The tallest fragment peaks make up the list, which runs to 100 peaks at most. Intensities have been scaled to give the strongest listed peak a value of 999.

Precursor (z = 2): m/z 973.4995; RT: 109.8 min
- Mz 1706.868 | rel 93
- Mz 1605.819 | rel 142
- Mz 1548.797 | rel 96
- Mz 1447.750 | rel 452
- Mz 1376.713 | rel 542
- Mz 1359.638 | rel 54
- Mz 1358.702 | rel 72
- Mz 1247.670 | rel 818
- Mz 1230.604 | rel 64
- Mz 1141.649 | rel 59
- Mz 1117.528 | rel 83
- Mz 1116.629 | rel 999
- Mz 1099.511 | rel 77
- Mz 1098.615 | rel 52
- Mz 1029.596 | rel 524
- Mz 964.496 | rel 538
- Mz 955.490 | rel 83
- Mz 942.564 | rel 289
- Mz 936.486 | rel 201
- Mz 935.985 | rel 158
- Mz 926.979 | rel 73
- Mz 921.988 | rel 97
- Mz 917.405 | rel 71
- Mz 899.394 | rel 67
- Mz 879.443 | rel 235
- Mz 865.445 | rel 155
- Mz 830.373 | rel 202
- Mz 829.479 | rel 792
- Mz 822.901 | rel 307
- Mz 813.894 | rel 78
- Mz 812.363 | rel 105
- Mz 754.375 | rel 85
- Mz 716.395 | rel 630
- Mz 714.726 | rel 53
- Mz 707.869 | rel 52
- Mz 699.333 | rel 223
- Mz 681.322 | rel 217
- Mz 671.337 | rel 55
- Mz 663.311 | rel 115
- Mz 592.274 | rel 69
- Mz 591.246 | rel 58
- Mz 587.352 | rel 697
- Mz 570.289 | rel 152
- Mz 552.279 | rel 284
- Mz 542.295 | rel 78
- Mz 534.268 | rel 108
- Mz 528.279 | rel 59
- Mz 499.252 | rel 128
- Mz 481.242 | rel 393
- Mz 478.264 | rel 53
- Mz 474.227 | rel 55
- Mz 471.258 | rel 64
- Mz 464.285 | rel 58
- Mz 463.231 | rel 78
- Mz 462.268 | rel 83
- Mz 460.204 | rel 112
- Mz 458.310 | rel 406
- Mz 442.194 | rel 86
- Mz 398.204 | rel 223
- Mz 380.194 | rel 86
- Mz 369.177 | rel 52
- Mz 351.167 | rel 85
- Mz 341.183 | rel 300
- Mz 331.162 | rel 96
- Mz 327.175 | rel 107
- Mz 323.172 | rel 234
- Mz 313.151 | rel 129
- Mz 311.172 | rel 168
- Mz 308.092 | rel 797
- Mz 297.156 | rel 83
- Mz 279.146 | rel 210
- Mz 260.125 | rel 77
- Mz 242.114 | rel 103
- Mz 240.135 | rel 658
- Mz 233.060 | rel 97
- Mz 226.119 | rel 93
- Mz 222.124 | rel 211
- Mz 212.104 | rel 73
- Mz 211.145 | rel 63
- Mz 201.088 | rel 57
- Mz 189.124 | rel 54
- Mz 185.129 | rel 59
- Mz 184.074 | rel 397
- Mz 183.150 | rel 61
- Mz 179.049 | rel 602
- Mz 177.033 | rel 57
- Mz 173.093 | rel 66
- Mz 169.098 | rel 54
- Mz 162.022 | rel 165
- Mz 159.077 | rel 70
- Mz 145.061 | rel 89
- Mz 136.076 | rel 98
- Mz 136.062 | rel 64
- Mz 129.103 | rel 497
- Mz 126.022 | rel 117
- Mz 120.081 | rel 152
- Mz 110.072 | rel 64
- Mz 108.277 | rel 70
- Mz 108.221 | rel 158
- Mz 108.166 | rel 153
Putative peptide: [Gln->pyro-Glu]-QKTGTAEMSSILEERILG
ID confidence: confident, 99%
PTMs: cyclisation to pyroglutamate on the N-terminus; Formula: C82H140N22O30S; Monoisotopic mass: 1944.9826 Da; Bond coverage: 16 of 17; Organism: Mus musculus; Order not shown by the fragments: Q1-K2
Explained peaks: y2 at 189.124, y4 at 458.310, y5 at 587.352, y6 at 716.395, y7 at 829.479, y8 at 942.564, y9 at 1029.596, y10 at 1116.629, y11 at 1247.670, y12 at 1376.713, y13 at 1447.750, y14 at 1548.797, y15 at 1605.819, y16 at 1706.868, b2 at 240.135, b3 at 341.183, b4 at 398.204, b5 at 499.252, b6 at 570.289, b7 at 699.333, b8 at 830.373, b9 at 917.405, b11 at 1117.528, b12 at 1230.604, b13 at 1359.638, b15 2+ at 822.901, b16 2+ at 879.443, b17 2+ at 935.985, y10-H2O at 1098.615, y12-H2O at 1358.702, b2-H2O at 222.124, b3-H2O at 323.172, b4-H2O at 380.194, b5-H2O at 481.242, b6-H2O at 552.279, b7-H2O at 681.322, b8-H2O at 812.363, b9-H2O at 899.394, b11-H2O at 1099.511, b15-H2O 2+ at 813.894, b17-H2O 2+ at 926.979, a5 at 471.258, a6 at 542.295, a7 at 671.337, p-H2O 2+ at 964.496, int. TG at 159.077, int. TA at 173.093, int. AE at 201.088, int. TGT-H2O at 242.114, int. TGT at 260.125, int. TGTA at 331.162, int. LEER at 528.279, b17 2+ 13C at 936.486

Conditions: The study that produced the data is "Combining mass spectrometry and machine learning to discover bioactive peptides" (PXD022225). The sample derives from Mus musculus. Recorded for this sample: material: liver; strain: C57BL/KS; genotype: Lepr db/+; health: lean control; time: age 15 weeks. Protease digestion: not performed. Fragmentation: HCD.